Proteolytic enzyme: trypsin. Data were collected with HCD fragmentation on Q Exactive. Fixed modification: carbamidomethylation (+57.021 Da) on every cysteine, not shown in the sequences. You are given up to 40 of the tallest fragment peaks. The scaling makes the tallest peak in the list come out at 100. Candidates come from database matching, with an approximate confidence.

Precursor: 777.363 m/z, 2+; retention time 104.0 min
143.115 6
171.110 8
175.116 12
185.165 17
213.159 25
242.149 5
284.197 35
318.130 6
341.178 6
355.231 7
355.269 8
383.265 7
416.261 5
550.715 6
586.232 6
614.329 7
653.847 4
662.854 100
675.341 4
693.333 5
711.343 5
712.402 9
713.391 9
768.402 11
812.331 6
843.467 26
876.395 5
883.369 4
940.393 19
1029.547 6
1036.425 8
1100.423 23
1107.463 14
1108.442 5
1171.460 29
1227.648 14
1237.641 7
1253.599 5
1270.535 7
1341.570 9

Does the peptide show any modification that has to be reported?
Yes, oxidation on M10.

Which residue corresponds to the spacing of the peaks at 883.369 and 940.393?
It works out to 57.024, which fits glycine (G) (residue mass 57.021).

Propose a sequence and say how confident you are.
LVAVACGANM[Oxidation]NFDR
Confidence: 0.99
Also possible: -

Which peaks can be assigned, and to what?
- y1+, 175.116
- a2+, 185.165
- b2+, 213.159
- internal AVA, 242.149
- b3+, 284.197
- a4+, 355.269
- b4+, 383.265
- y9++, 550.715
- y10++, 586.232
- b6+, 614.329
- y6+, 812.331
- y8-CH4SO+, 876.395
- y7+, 883.369
- y8+, 940.393
- y9-CH4SO+, 1036.425
- y9+, 1100.423
- y10-CH4SO+, 1107.463
- y10+, 1171.460
- y11+, 1270.535
- y12+, 1341.570

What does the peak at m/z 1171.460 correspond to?
m/z: 1171.460 | Ion: y10+ | Description: the last 10 residues (ACGANMNFDR), charge 1+

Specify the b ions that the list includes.
b2, b3, b4 and b6.